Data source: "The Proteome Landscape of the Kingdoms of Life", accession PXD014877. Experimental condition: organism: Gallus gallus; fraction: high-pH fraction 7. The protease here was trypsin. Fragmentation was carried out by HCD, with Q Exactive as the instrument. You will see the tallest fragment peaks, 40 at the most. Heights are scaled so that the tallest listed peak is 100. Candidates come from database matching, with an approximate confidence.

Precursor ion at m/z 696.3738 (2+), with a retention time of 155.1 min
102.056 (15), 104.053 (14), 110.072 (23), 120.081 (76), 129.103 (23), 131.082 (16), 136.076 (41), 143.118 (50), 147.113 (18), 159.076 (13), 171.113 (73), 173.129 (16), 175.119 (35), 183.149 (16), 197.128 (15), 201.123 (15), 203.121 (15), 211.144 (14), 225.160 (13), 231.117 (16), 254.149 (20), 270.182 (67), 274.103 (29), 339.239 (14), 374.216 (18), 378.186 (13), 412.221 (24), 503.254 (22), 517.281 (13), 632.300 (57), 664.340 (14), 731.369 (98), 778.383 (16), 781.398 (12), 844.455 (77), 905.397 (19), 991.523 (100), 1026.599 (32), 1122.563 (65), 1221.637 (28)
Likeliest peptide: AVVMFLVEEAQR (very high)
Modified residues: none | Molecular formula: C62H102N16O18S | Calculated mass: 1390.7279 Da | Precursor mass error: +3.7 ppm | Intensity explained: 67% | Cleavages seen: 9 of 11 | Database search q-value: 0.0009 | Protein: Glutathione synthetase (GSS, A0A8V0ZV37) | Location: 225-236 | Taxon: Gallus gallus | Neutral mass: 1390.733 Da
Peaks accounted for:
102.06 imm(E)
104.05 imm(M)
120.08 imm(F)
143.12 a2
171.11 b2
175.12 y1
203.12 internal VM-CO
231.12 internal VM
270.18 b3
374.22 y3
378.19 internal VMF
503.25 y4
632.30 y5
731.37 y6
844.46 y7
991.52 y8
1122.56 y9
1221.64 y10